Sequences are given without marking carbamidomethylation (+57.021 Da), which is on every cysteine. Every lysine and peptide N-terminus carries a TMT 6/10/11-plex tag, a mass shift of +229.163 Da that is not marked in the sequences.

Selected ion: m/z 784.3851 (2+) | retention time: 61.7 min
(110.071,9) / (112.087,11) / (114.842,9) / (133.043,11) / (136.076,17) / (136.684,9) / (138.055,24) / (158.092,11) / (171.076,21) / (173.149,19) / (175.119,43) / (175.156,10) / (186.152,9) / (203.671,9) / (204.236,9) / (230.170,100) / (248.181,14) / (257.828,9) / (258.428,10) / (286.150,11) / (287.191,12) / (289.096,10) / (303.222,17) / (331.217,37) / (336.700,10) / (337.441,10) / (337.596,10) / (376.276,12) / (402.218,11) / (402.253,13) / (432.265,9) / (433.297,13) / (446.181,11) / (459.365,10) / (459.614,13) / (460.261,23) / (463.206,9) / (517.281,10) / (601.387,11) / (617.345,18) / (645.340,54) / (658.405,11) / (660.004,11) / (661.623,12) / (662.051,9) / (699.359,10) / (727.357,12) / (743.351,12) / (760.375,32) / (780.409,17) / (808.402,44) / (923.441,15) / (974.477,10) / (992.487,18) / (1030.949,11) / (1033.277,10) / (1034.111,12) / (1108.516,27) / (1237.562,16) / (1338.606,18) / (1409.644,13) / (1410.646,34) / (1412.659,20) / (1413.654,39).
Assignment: TEGQYPSICQR (confidence 90%)
Modified residues: only the fixed ones | Monoisotopic mass: 1566.7663 Da | Error: -6.8 ppm | Matched intensity: 53% | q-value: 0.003 | Source protein: Protein mono-ADP-ribosyltransferase PARP4 (Parp4, E9PYK3) | Protein positions: 1925-1935 | Observed mass: 1566.756 Da
Assigned peaks: imm(R-NH3) = 112.087, imm(C(cam)) = 133.043, imm(Y) = 136.076, y1-NH3 = 158.092, y1 = 175.119, intact tag = 230.170, y2-NH3 = 286.150, a1 = 303.222, b1 = 331.217, a2 = 432.265, y3-NH3 = 446.181, b2 = 460.261, y3 = 463.206, b3 = 517.281, a4 = 617.345, b4 = 645.340, y6-NH3 = 743.351, y6 = 760.375, a5 = 780.409, b5 = 808.402, y7 = 923.441, b7-H2O = 974.477, b7 = 992.487, y9 = 1108.516, y10 = 1237.562

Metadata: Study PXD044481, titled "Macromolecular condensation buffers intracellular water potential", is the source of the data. Sample: Mus musculus. Peptides were produced with trypsin as the protease. MS2 spectra: HCD, acquired on Q Exactive.